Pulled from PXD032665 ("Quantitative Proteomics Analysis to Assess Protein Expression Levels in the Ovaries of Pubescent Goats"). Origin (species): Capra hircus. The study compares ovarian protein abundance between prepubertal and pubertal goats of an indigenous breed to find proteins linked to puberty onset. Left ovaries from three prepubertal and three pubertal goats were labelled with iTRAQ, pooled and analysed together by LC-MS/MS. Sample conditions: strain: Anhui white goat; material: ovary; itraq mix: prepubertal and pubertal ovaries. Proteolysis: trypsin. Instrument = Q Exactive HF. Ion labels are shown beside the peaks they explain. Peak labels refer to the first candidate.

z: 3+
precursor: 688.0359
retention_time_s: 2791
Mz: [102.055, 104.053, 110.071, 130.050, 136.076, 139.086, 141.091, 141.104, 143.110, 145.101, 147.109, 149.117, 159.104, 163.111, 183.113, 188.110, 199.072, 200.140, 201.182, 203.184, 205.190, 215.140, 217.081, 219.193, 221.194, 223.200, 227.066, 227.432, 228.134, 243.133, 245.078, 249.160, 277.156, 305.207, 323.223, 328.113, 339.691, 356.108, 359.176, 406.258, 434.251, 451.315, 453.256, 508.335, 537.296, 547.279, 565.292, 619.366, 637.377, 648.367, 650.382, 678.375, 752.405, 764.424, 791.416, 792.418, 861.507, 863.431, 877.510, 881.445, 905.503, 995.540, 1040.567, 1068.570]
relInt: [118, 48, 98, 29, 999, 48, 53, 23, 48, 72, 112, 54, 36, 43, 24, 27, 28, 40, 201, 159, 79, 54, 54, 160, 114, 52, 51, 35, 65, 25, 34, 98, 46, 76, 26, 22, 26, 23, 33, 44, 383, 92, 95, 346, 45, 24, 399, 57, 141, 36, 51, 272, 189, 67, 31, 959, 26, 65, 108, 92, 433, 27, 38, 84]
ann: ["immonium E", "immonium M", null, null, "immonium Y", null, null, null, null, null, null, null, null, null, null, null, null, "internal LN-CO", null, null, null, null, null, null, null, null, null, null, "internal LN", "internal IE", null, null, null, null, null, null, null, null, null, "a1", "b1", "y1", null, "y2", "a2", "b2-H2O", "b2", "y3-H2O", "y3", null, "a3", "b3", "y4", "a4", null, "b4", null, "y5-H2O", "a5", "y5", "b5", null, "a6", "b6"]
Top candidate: [iTRAQ8plex]-EMLNLYIEN[Deamidated]EGK[iTRAQ8plex]
Match probability: 99%
PTMs: an iTRAQ 8-plex tag on the N-terminus, deamidation on N9 and an iTRAQ 8-plex tag on K12
Chemical formula: C77[13C]14H148N20[15N]2O29S
Calculated monoisotopic mass: 2061.0914 Da
Precursor error: -2.7 ppm
Explained intensity: 70%
Bonds covered: 11 of 11
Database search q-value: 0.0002
Order not fixed by the main ion series: none